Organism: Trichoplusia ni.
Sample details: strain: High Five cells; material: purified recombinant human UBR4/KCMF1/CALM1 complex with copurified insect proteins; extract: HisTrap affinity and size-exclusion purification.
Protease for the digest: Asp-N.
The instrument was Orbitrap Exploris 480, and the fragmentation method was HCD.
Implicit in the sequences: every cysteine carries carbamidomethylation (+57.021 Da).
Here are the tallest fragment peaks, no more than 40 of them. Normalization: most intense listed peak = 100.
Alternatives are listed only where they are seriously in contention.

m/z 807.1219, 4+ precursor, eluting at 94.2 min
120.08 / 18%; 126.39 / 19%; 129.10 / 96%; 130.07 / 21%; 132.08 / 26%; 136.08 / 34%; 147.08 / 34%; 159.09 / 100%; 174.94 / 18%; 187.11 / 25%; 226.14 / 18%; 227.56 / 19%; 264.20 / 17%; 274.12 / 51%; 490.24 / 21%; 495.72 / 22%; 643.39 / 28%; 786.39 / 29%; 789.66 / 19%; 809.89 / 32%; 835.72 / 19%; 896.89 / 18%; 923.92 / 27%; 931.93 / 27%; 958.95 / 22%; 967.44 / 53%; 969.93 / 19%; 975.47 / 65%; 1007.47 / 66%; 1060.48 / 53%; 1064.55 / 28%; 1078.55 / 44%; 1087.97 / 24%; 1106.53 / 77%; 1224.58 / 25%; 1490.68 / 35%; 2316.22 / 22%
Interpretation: DWSLREGYVWAEDKEHCEEYGRLLNA (high, 90%)
Modifications: only the fixed ones; Precursor error: -1.1 ppm; Bond coverage: 10 of 25; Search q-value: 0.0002; Protein: RNA-splicing ligase RtcB homolog (LOC113508025, A0A7E5X325); Residues: 178-203; Taxon: Trichoplusia ni; Order taken from the database: D1-W2, S3-Y8, E12-D13, E15-H16, E18-Y20, G21-A26
Assignments:
imm(Y) 136.08
imm(W) 159.09
a2 274.12
b8-NH3++ 495.72
y6 643.39
y13++ 809.89
b15-H2O++ 923.92
y15++ 931.93
y16-NH3++ 958.95
y16++ 967.44
y24+++ 975.47
b8 1007.47
y17++ 1060.48
y9 1064.55
a9 1078.55
b9 1106.53
y10 1224.58
y12 1490.68